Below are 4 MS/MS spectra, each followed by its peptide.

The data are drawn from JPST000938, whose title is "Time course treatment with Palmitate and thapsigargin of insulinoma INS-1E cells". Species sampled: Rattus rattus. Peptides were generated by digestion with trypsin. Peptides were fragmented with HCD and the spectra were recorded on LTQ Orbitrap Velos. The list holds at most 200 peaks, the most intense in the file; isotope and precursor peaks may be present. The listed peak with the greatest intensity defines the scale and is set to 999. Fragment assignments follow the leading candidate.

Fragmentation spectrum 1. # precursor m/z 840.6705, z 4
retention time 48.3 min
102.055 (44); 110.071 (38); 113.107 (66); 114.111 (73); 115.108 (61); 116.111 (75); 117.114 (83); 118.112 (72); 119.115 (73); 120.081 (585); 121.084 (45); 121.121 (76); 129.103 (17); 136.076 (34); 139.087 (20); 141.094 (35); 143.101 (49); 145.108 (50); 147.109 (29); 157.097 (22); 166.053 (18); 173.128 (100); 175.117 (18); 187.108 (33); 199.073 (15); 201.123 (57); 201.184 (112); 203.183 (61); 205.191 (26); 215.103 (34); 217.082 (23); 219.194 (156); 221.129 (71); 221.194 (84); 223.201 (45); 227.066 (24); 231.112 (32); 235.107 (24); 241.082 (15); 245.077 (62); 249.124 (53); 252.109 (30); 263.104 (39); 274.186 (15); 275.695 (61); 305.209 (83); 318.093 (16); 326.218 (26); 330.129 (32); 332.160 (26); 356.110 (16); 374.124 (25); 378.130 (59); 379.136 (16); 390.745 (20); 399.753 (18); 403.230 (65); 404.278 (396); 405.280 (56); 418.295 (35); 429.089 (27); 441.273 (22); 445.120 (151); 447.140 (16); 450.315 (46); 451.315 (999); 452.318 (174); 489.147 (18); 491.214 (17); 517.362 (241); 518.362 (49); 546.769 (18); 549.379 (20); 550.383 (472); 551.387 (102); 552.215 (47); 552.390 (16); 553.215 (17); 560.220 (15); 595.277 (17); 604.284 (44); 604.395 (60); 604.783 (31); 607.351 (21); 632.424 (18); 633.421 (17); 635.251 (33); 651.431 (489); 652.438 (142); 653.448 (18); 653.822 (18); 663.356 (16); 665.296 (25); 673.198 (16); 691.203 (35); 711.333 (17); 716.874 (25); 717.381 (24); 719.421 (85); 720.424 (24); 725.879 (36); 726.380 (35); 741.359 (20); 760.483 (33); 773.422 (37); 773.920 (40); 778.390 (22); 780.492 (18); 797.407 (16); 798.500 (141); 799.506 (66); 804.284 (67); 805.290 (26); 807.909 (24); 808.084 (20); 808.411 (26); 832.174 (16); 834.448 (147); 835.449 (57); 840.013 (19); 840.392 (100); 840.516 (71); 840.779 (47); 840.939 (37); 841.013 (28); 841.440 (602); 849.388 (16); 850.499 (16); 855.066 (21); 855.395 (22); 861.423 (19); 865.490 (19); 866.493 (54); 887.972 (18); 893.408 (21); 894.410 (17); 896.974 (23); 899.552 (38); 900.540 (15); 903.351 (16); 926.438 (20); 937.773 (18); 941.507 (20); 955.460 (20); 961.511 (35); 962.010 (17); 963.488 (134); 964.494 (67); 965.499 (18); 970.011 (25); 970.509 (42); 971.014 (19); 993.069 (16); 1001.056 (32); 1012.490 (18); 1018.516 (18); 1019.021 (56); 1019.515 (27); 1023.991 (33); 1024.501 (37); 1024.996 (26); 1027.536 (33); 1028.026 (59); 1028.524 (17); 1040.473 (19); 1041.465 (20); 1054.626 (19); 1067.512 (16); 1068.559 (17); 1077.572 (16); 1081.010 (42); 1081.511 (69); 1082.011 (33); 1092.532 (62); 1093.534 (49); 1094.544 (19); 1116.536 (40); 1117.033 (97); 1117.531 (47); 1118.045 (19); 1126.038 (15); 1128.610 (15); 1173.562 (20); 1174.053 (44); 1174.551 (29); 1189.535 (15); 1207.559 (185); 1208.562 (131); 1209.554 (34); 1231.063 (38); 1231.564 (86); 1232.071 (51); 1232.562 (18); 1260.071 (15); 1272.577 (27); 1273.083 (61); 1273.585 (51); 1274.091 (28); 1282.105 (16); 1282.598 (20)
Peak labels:
y1 +K(itraq8) 451.315
y2 +V 550.383
y2++ 275.695
y3 +T 651.431
y3++ 326.218
y4 +F 798.500
y4++ 399.753
y5 +T 899.552
y7 +ND 1128.610
y10++ +HNA 725.879
y14++ 970.011
b1 +(itraq8)-V 404.278
b2 +L 517.362
b3 +S 604.395
b4 +D 719.421
b5 +D 834.448
b6 +E 963.488
b7 +E 1092.532
b8 +D 1207.559
b15++ 1023.991
b16++ +N 1081.010
b17++ +A 1116.536
b19++ +ND 1231.063
y3-H2O 633.421
y4-H2O 780.492
y4-H2O++ 390.745
y5-H2O++ 441.273
y10-H2O++ 716.874
y11-H2O++ 773.422
y13-NH3++ 887.972
y15-H2O++ 1018.516
b20-H2O++ 1272.577
b20-NH3++ 1273.083
internal LS-CO 173.128
internal DV-CO 187.108
internal DT-H2O 199.073
internal LS 201.123
internal DV 215.103
internal DT 217.082
internal TF-CO 221.129
internal DE-H2O 227.066
internal TF-H2O 231.112
internal DF-CO 235.107
internal DE 245.077
internal TF 249.124
internal HN 252.109
internal DF 263.104
internal SDD 318.093
internal DVD 330.129
internal DFD 378.130
internal SDDE 447.140
internal DDEE 489.147
internal DFDI 491.214
E immonium 102.055
H immonium 110.071
whole tag 305.209
tag reporter 113.107
tag reporter 114.111
tag reporter 115.108
tag reporter 116.111
tag reporter 117.114
tag reporter 118.112
tag reporter 119.115
tag reporter 121.121
internal DFD isotope 379.136
b1 isotope 405.280
y1 isotope 452.318
b2 isotope 518.362
y2 isotope 551.387
y2 2nd isotope 552.390
y3 isotope 652.438
y3 2nd isotope 653.448
y10-H2O++ isotope 717.381
b4 isotope 720.424
y10++ isotope 726.380
y11-H2O++ isotope 773.920
y4 isotope 799.506
b5 isotope 835.449
y5 isotope 900.540
b6 isotope 964.494
b6 2nd isotope 965.499
y14++ isotope 970.509
y14++ 2nd isotope 971.014
b15++ isotope 1024.501
b15++ 2nd isotope 1024.996
b16++ isotope 1081.511
b16++ 2nd isotope 1082.011
b7 isotope 1093.534
b7 2nd isotope 1094.544
b17++ isotope 1117.033
b17++ 2nd isotope 1117.531
b17++ 3rd isotope 1118.045
b8 isotope 1208.562
b8 2nd isotope 1209.554
b19++ isotope 1231.564
b19++ 2nd isotope 1232.071
b19++ 3rd isotope 1232.562
b20-NH3++ isotope 1273.585
b20-NH3++ 2nd isotope 1274.091
Putative peptide: (itraq8)-VLSDDEEDVDFDIIHNANDTFTVK(itraq8)
Assignment confidence: 99%

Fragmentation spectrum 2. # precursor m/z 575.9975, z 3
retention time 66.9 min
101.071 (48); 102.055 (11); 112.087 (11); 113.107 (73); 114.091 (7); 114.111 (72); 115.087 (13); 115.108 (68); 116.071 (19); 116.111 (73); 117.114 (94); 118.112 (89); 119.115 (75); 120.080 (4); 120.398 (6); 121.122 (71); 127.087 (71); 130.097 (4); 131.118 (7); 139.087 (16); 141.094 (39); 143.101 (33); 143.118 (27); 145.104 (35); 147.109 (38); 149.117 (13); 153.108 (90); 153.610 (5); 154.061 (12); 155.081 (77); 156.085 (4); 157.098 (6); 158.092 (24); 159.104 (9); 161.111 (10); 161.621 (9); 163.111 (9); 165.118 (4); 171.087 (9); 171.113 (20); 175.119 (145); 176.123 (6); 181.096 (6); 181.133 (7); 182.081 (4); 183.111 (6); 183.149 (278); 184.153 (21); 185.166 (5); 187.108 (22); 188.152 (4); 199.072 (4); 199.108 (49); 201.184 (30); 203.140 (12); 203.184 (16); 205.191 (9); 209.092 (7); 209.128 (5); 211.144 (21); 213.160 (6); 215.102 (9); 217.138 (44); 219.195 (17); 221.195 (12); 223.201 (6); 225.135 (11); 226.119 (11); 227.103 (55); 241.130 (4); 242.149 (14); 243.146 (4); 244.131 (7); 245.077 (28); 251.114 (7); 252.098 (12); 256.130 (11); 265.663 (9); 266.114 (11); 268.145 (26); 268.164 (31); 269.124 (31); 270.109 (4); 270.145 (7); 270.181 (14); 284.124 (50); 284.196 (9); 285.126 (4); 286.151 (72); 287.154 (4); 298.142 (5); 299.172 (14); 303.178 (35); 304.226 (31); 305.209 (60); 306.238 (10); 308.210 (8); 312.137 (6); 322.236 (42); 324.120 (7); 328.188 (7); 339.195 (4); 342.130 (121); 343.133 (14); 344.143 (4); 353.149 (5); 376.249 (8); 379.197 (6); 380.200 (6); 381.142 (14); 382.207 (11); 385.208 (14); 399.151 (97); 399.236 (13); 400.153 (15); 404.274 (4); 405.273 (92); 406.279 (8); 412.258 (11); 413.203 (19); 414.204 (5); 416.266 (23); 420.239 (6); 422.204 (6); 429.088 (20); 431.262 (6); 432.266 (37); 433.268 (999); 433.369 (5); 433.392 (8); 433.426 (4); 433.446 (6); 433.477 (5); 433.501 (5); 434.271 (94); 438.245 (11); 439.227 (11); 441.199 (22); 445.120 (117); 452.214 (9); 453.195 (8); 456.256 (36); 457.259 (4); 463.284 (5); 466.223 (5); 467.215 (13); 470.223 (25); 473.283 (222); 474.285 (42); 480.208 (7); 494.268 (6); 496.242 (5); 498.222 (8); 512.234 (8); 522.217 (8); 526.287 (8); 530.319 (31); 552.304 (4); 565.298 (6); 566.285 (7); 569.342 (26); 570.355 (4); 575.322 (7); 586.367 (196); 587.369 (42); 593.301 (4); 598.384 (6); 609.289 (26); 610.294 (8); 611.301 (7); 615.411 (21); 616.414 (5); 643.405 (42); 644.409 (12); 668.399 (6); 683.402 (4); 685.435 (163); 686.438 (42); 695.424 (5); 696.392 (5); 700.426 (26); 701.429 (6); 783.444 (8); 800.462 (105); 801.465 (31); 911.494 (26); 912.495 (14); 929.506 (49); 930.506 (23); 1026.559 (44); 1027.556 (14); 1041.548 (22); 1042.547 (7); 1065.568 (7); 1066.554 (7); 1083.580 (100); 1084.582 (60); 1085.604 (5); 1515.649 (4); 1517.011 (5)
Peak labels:
y1 +R 175.119
y2 +Q 303.178
y3 +L 416.266
y4 +G 473.283
y5 +L 586.367
y6 +V 685.435
y7 +D 800.462
y8 +E 929.506
y9 +P 1026.559
y10 +G 1083.580
b1 +(itraq8)-Q 433.268
b2 +P 530.319
b3 +I 643.405
b4 +G 700.426
b7 +PED 1041.548
y1-NH3 158.092
y2-NH3 286.151
y3-NH3 399.236
y4-NH3 456.256
y5-NH3 569.342
y8-H2O 911.494
y10-H2O 1065.568
y10-NH3 1066.554
b4-NH3 683.402
a1 405.273
a3 615.411
internal GP-CO 127.087
internal IG-CO 143.118
internal GP 155.081
internal IG 171.113
internal PI-CO 183.149
internal VL-CO 185.166
internal DV-CO 187.108
internal PE-CO 199.108
internal PE-H2O 209.092
internal PI 211.144
internal VL 213.160
internal DV 215.102
internal PE 227.103
internal LQ 242.149
internal ED 245.077
internal GPE-H2O 266.114
internal PIG 268.164
internal VLG 270.181
internal GPE 284.124
internal LGL 284.196
internal GLQ 299.172
internal PED-H2O 324.120
internal DVL 328.188
internal PED 342.130
internal EDV 344.143
internal DVLG 385.208
internal GPED 399.151
internal LGLQ 412.258
internal PEDV 441.199
internal PIGPE 494.268
internal PIGPED 609.289
internal PEDVLG 611.301
Q immonium 101.071
E immonium 102.055
R-NH3 immonium 112.087
whole tag 305.209
tag reporter 113.107
tag reporter 114.111
tag reporter 115.108
tag reporter 116.111
tag reporter 117.114
tag reporter 118.112
tag reporter 119.115
tag reporter 121.122
internal GP isotope 156.085
y1 isotope 176.123
internal PI-CO isotope 184.153
internal GPE isotope 285.126
y2-NH3 isotope 287.154
internal PED isotope 343.133
internal GPED isotope 400.153
a1 isotope 406.279
y4-NH3 isotope 457.259
y4 isotope 474.285
y5-NH3 isotope 570.355
y5 isotope 587.369
internal PIGPED isotope 610.294
a3 isotope 616.414
b3 isotope 644.409
y6 isotope 686.438
b4 isotope 701.429
y7 isotope 801.465
y8-H2O isotope 912.495
y8 isotope 930.506
y9 isotope 1027.556
b7 isotope 1042.547
y10 isotope 1084.582
Putative peptide: (itraq8)-QPIGPEDVLGLQR
Assignment confidence: 99%

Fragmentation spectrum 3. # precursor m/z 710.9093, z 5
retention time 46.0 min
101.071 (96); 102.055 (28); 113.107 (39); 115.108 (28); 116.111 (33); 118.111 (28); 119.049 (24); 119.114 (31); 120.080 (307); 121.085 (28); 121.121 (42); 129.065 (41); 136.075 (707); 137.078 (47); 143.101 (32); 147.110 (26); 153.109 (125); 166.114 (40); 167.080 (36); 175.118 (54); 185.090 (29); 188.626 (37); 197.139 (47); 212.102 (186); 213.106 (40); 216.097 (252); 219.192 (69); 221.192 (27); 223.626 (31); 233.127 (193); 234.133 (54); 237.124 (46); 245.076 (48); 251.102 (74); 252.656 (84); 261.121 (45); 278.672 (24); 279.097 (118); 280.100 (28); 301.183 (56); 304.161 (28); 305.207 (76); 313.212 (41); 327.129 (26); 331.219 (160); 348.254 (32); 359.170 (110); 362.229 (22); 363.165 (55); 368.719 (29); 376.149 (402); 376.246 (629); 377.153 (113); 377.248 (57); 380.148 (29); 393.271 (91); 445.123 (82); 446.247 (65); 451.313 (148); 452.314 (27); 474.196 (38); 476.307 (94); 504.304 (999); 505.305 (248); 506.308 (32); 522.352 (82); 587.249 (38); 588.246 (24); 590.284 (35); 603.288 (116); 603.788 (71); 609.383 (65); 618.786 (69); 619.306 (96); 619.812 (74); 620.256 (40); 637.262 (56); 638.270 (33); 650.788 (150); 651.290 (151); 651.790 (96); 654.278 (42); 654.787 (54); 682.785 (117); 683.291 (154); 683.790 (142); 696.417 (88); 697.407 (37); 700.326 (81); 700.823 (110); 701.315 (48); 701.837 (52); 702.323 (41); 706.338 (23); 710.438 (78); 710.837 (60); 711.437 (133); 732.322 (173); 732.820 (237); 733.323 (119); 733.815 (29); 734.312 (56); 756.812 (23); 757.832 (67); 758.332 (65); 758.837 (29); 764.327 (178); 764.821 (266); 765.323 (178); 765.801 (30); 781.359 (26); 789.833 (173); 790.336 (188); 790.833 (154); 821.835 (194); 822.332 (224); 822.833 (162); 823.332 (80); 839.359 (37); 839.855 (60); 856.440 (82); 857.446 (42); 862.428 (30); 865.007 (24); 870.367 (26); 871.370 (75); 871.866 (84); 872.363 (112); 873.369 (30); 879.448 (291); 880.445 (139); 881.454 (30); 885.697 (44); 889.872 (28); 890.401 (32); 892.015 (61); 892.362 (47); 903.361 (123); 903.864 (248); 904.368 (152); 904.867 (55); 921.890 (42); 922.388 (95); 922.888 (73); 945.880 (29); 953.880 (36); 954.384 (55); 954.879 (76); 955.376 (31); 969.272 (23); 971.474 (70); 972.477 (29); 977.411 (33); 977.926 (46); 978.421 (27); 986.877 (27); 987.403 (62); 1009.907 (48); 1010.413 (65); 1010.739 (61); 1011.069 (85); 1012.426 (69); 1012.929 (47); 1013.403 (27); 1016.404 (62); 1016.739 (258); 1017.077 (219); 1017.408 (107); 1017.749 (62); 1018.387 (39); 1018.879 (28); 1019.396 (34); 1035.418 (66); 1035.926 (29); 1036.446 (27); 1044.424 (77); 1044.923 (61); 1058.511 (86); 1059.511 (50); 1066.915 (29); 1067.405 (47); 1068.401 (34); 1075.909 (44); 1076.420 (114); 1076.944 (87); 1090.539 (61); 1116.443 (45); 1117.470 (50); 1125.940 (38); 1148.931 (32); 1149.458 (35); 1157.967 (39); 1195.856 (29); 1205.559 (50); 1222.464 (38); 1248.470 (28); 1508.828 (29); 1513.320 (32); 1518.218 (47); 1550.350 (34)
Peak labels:
y1 +R 175.118
y2 +R 331.219
y2++ 166.114
y3 +D 446.247
y3++ 223.626
y10++ 654.278
y11++ +G 682.785
y12++ +Y 764.327
y13++ +D 821.835
y14++ +Y 903.361
y15++ +T 953.880
y16++ +E 1018.387
y17++ +D 1075.909
y24+++ 1016.404
b1 +(itraq8)-A 376.246
b2 +Q 504.304
b5 +PYD 879.448
b7 +PN 1090.539
y2-H2O 313.212
y11-CH4SO++ 650.788
y12-CH4SO++ 732.322
y13-CH4SO++ 789.833
y14-CH4SO++ 871.370
y15-CH4SO++ 921.890
y16-NH3++ 1009.907
y17-H2O++ 1066.915
y17-NH3++ 1067.405
y18-NH3++ 1148.931
y19-NH3++ 1222.464
b5-NH3 862.428
a1 348.254
a2 476.307
internal DPN 327.129
internal PNF 359.170
internal GGFT 363.165
internal PYD 376.149
internal TYD 380.148
internal DPNF 474.196
internal PYDPN 587.249
internal PNFYD 637.262
internal PYDPNF 734.312
Q immonium 101.071
E immonium 102.055
Y immonium 136.075
whole tag 305.207
tag reporter 113.107
tag reporter 115.108
tag reporter 116.111
tag reporter 118.111
tag reporter 119.114
tag reporter 121.121
Y immonium isotope 137.078
internal PYD isotope 377.153
b1 isotope 377.248
b2 isotope 505.305
b2 2nd isotope 506.308
internal PYDPN isotope 588.246
internal PNFYD isotope 638.270
y11-CH4SO++ isotope 651.290
y11-CH4SO++ 2nd isotope 651.790
y10++ isotope 654.787
y11++ isotope 683.291
y11++ 2nd isotope 683.790
y12-CH4SO++ isotope 732.820
y12-CH4SO++ 2nd isotope 733.323
y12-CH4SO++ 3rd isotope 733.815
y12++ isotope 764.821
y12++ 2nd isotope 765.323
y13-CH4SO++ isotope 790.336
y13-CH4SO++ 2nd isotope 790.833
y13++ isotope 822.332
y13++ 2nd isotope 822.833
y13++ 3rd isotope 823.332
y14-CH4SO++ isotope 871.866
y14-CH4SO++ 2nd isotope 872.363
b5 isotope 880.445
b5 2nd isotope 881.454
y14++ isotope 903.864
y14++ 2nd isotope 904.368
y14++ 3rd isotope 904.867
y15++ isotope 954.384
y15++ 2nd isotope 954.879
y15++ 3rd isotope 955.376
y16-NH3++ isotope 1010.413
y16++ isotope 1018.879
y16++ 2nd isotope 1019.396
Putative peptide: (itraq8)-AQPYDPNFYDETYDYGGFTM(ox)M(ox)FDDRR
Assignment confidence: 99%

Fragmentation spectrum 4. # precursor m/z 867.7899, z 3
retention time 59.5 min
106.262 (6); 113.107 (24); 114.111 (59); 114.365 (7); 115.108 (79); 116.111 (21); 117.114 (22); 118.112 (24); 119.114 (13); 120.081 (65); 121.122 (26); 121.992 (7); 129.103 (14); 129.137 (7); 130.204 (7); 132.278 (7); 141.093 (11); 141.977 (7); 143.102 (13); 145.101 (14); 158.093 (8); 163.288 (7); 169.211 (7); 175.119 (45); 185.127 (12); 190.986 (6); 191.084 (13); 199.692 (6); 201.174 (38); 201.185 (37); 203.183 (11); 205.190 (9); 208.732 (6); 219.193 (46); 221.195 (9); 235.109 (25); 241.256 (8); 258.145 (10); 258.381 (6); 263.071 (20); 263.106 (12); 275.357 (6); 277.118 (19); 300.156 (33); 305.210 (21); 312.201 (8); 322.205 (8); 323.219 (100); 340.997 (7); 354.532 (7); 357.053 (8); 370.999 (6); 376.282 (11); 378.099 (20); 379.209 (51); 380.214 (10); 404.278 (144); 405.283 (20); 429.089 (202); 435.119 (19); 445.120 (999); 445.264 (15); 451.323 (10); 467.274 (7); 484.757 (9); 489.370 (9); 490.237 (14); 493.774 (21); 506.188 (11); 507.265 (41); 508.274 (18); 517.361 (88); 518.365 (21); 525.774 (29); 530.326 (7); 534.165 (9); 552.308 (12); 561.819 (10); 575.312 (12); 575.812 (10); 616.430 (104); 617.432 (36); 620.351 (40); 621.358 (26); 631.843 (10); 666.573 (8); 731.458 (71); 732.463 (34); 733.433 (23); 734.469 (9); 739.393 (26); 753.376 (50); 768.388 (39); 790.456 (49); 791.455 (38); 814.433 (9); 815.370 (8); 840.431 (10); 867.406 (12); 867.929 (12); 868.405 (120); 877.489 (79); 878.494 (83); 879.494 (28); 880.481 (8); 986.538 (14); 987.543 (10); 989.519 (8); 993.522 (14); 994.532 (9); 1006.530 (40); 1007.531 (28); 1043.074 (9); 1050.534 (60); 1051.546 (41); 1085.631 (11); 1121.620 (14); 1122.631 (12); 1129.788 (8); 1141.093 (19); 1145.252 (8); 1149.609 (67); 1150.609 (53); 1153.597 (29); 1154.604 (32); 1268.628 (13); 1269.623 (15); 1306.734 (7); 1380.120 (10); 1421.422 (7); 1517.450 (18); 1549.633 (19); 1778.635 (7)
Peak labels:
y1 +R 175.119
y3 +GF 379.209
y4 +Q 507.265
y5 +L 620.351
y6 +L 733.433
y7 +G 790.456
y8 +S 877.489
y9 +E 1006.530
y10 +F 1153.597
y11 +D 1268.628
b1 +(itraq8)-V 404.278
b2 +L 517.361
b3 +V 616.430
b4 +D 731.458
b5 +M(ox) 878.494
b6 +D 993.522
b7 +G 1050.534
b8 +V 1149.609
y1-NH3 158.093
y4-NH3 490.237
b7-CH4SO 986.538
a1 376.282
a2 489.370
a8 1121.620
internal SGL 258.145
internal LAD 300.156
internal DM(ox)D 378.099
internal DM(ox)DG 435.119
whole tag 305.210
tag reporter 113.107
tag reporter 114.111
tag reporter 115.108
tag reporter 116.111
tag reporter 117.114
tag reporter 118.112
tag reporter 119.114
tag reporter 121.122
y3 isotope 380.214
b1 isotope 405.283
y4 isotope 508.274
b2 isotope 518.365
b3 isotope 617.432
y5 isotope 621.358
b4 isotope 732.463
y7 isotope 791.455
b5 isotope 879.494
b7-CH4SO isotope 987.543
b6 isotope 994.532
y9 isotope 1007.531
b7 isotope 1051.546
a8 isotope 1122.631
b8 isotope 1150.609
y10 isotope 1154.604
y11 isotope 1269.623
Putative peptide: (itraq8)-VLVDM(ox)DGVLADFESGLLQGFR
Assignment confidence: 99%